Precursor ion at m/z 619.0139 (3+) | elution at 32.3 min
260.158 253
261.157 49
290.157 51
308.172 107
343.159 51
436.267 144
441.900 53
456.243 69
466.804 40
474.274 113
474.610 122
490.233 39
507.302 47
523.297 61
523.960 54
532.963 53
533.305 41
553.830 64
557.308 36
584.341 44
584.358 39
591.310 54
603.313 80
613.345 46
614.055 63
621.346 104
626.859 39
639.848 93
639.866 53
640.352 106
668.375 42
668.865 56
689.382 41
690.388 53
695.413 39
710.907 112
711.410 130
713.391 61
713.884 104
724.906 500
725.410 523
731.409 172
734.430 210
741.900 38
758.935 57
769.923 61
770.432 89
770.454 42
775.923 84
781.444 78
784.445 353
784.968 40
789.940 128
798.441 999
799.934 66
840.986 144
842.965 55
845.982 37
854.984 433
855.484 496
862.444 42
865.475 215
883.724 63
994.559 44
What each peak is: 260.158 -> y2+; 842.965 -> y15++; 308.172 -> b3+; 436.267 -> b4+; 507.302 -> b5+; 621.346 -> b6+; 734.430 -> b7+; 865.475 -> b8+; 553.830 -> b10++; 639.848 -> b12++; 724.906 -> b14++; 798.441 -> b15++; 854.984 -> b16++; 290.157 -> b3-H2O+; 845.982 -> b16-H2O++; 613.345 -> p-NH3+++; 261.157 -> internal LF; 343.159 -> internal LGDG; 640.352 -> b12++ iso1; 725.410 -> b14++ iso1; 855.484 -> b16++ iso1
Putative peptide: AVHKANIMKLGDGLFLQ
How sure: 99%
Mass error: +0.7 ppm
Cleavages seen: 12 of 16

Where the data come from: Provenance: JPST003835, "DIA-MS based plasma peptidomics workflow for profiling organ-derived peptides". Sample origin: Mus musculus. Endogenous peptide extraction from mouse plasma (6 µL equivalent) and organs (400 µg equivalent); timsTOF HT LC-MS with DDA and DIA acquisition; some liver DDA runs compare precursor charge ranges 1-5 and 2-5. Sample conditions: material: cerebellum; extract: endogenous peptide extract. Prep note: protease digestion skipped. The instrument used was timsTOF HT.